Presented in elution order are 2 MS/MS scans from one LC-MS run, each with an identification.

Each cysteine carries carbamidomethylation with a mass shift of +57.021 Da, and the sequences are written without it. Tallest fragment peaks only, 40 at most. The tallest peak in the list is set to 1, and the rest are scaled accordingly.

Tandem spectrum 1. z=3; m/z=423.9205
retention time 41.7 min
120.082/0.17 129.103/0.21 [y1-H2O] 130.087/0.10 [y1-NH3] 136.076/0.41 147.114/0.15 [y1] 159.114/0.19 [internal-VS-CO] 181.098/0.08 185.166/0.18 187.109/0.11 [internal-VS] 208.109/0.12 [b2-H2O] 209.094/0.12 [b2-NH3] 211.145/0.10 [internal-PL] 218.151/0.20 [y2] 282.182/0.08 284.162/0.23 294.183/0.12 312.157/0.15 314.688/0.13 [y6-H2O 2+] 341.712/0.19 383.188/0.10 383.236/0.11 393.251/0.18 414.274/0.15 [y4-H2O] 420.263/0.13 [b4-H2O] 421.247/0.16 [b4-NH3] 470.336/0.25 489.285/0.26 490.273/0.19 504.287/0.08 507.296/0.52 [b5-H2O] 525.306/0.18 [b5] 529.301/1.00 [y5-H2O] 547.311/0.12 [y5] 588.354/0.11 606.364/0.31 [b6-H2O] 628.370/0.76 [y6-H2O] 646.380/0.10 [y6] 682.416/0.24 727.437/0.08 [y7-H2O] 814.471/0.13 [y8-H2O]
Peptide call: QPLVSVVDTIAK
ID confidence: 90%
Modifications: none | Elemental formula: C57H100N14O18 | Cleavages seen: 5 of 11 | Order taken from the database: Q1-S5, D8-I10

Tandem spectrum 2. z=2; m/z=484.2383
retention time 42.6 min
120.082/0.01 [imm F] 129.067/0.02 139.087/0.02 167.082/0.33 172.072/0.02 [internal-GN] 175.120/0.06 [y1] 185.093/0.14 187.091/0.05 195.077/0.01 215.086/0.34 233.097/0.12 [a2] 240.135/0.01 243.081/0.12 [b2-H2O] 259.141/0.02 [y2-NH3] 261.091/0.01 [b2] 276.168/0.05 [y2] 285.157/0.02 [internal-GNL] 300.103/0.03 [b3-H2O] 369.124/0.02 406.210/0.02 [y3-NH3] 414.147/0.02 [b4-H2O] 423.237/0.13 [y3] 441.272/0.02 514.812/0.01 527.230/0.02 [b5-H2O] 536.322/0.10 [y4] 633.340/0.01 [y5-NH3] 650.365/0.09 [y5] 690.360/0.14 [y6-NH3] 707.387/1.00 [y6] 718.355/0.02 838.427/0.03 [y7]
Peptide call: (+42.01)-SMGNLFTR
ID confidence: 99%
Modifications: acetylation on the N-terminus | Elemental formula: C41H66N12O13S | Cleavages seen: 7 of 7 | Order taken from the database: none

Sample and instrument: Material from Homo sapiens was analysed. Proteins were proteolysed with trypsin. Fragmented using HCD.